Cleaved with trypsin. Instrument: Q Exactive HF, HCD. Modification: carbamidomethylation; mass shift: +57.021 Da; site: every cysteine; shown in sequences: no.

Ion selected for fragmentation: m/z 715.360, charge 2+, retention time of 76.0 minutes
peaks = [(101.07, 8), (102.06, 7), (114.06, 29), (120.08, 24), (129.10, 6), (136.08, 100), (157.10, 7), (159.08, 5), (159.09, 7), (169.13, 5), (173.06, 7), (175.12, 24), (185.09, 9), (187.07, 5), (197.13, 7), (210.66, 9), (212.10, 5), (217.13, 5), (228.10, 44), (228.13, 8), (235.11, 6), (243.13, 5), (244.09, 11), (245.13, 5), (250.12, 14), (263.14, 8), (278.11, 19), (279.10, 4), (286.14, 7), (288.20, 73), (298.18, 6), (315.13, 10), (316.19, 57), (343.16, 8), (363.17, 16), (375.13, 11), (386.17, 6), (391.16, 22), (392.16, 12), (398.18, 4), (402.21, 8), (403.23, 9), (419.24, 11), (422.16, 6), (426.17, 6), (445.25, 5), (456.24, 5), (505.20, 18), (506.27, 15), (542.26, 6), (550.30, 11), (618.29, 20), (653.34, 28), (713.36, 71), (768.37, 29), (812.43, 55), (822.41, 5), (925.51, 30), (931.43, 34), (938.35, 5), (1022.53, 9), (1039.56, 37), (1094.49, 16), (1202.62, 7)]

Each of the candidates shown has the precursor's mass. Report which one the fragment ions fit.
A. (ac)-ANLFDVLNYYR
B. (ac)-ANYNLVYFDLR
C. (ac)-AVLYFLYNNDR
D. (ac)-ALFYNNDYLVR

It is B, (ac)-ANYNLVYFDLR.

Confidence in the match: 99%
Assigned peaks:
b1+ 114.06
immonium F 120.08
immonium Y 136.08
y1+ 175.12
b2+ 228.10
internal NL 228.13
internal NY-CO 250.12
internal VY 263.14
internal NY 278.11
y2+ 288.20
a3+ 363.17
b3+ 391.16
internal NYN 392.16
y3+ 403.23
internal YFD 426.17
b4+ 505.20
y4+ 550.30
b5+ 618.29
y5+ 713.36
y6+ 812.43
y7+ 925.51
y8-NH3+ 1022.53
y8+ 1039.56
y9+ 1202.62
Another precursor seems to contribute: ADQAMYEELYYDFSPFR, charge 3, m/z 715.65; its peaks: b2+ 187.07, b3+ 315.13, b4+ 386.17, y3+ 419.24, y4+ 506.27, y5+ 653.34, y6+ 768.37, y7+ 931.43, y8+ 1094.49